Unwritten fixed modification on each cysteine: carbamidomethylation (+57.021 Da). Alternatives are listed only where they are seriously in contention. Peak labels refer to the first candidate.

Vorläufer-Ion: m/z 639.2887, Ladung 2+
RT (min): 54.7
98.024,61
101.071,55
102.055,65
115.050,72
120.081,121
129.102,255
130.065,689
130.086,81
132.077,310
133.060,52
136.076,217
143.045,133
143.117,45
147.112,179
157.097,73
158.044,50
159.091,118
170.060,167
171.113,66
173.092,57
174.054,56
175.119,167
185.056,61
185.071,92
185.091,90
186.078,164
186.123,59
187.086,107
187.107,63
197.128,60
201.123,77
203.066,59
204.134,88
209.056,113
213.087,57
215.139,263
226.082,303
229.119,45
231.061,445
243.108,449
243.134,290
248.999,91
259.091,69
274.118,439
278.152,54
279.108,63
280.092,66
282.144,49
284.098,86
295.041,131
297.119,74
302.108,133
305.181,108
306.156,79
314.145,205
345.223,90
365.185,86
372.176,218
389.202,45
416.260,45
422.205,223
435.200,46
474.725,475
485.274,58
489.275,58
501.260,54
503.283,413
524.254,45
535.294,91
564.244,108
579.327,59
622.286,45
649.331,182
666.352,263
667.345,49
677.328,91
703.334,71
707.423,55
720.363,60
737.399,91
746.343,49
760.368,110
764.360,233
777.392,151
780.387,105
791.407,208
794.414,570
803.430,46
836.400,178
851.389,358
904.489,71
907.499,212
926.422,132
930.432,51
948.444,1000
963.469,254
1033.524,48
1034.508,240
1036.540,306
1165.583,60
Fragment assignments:
948.444: y8
474.725: y8 2+
231.061: b2
851.389: y7
764.360: y6
372.176: internal IEE
175.119: y1
564.244: y4
677.328: y5
306.156: y2
102.055: imm E
203.066: a2
930.432: y8-H2O
746.343: y6-H2O
435.200: y3
Likeliest peptide: DDVPSSIEEMR (99%)
PTMs: none | Molecular formula: C51H84N14O22S | Calculated monoisotopic mass: 1276.5605 Da | Mass error: +1.8 ppm | Measured neutral mass: 1276.563 Da | Order not fixed by the main ion series: none
Another precursor seems to contribute: NQAWQNIGSMK, charge 2, m/z 638.81; its peaks: y1 147.112, b2 243.108, y2 278.152, b3 314.145, y3 365.185, y4 422.205, y6 649.331, y7 777.392, y8 963.469, y9 1034.508

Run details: The sample analysed here came from Segatella baroniae B14. The sample: strain: B14; material: cells; medium: M2-B. Digested with trypsin. Setup: Q Exactive HF, HCD.